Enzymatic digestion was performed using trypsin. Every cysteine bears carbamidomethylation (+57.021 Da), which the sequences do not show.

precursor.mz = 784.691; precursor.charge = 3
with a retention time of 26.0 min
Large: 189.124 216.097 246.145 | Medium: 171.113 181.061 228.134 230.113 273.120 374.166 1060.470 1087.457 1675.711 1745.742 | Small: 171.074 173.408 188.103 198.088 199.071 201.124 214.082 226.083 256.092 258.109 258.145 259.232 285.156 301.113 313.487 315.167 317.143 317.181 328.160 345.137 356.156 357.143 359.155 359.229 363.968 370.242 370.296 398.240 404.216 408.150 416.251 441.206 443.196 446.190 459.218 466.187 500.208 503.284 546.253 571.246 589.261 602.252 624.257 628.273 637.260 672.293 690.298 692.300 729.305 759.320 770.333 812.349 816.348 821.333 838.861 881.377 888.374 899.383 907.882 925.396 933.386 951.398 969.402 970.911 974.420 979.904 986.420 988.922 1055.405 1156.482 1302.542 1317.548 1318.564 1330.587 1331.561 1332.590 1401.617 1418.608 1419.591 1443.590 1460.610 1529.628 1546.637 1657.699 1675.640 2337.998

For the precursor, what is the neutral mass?
Taking the proton mass 1.00728 off the m/z and then multiplying by 3 gives 2351.051 Da.

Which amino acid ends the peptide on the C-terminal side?
Leucine or isoleucine, symbol L/I.

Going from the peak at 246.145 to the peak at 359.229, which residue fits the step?
A residue mass of 113.084, that of leucine or isoleucine (L/I), matches the observed gap of 113.084.

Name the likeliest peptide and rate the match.
1. SQGTSQTSSSHTQTQESSSGLGGL [almost certain]

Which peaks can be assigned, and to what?
189.124 y2 | 246.145 y3 | 359.229 y4 | 416.251 y5 | 503.284 y6 | 216.097 b2 | 273.120 b3 | 374.166 b4 | 589.261 b6 | 690.298 b7 | 951.398 b10 | 1317.548 b13 | 1418.608 b14 | 1675.711 b16 | 925.396 b18 2+ | 171.113 y2-H2O | 228.134 y3-H2O | 1060.470 y22-NH3 2+ | 198.088 b2-H2O | 199.071 b2-NH3 | 256.092 b3-NH3 | 356.156 b4-H2O | 357.143 b4-NH3 | 443.196 b5-H2O | 571.246 b6-H2O | 672.293 b7-H2O | 759.320 b8-H2O | 933.386 b10-H2O | 1529.628 b15-NH3 | 1657.699 b16-H2O | 1745.742 b17-NH3 | 988.922 b20-NH3 2+ | 188.103 a2 | 230.113 internal QT | 258.109 internal QE | 258.145 internal SGL | 285.156 internal GLGG | 315.167 internal SGLG | 317.143 internal TSQ | 359.155 internal TQE | 446.190 internal TQES | 459.218 internal TQTQ